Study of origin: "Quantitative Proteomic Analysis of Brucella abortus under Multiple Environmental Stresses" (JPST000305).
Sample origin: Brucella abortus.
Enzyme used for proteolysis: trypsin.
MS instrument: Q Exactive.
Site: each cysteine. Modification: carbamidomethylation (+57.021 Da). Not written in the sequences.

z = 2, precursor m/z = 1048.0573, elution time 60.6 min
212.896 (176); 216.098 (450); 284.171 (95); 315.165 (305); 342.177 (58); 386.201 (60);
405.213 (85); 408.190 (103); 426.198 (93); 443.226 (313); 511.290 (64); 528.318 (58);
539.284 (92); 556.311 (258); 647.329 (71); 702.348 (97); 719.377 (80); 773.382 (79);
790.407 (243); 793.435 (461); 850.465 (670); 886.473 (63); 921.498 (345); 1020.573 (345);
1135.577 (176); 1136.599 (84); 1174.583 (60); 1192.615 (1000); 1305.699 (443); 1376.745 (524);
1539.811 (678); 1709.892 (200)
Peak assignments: y2 +HK 284.171, y7 793.435, y8 +G 850.465, y9 +A 921.498, y10 +V 1020.573, y11 +D 1135.577, y12 +G 1192.615, y13 +I 1305.699, y14 +A 1376.745, y15 +Y 1539.811, y17 +GI 1709.892, b2 +TN 216.098, b3 +V 315.165, b4 +A 386.201, b5 +G 443.226, b6 +I 556.311, b7 +Y 719.377, b8 +A 790.407, y12-H2O 1174.583, b5-NH3 426.198, b6-NH3 539.284, b7-NH3 702.348, b8-NH3 773.382, b9-NH3 886.473, a6 528.318, int(NVAG) 342.177, int(AGIY) 405.213, int(PPMLAH) 647.329
Match: TNVAGIYAIGDVAGPPMLAHK (99%)
Formula: C94H151N25O27S; Error: +3.3 ppm; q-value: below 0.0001; Protein match: Dihydrolipoyl dehydrogenase (lpdA-1, Q57D13); Position in protein: 322-342; Observed mass: 2094.100 Da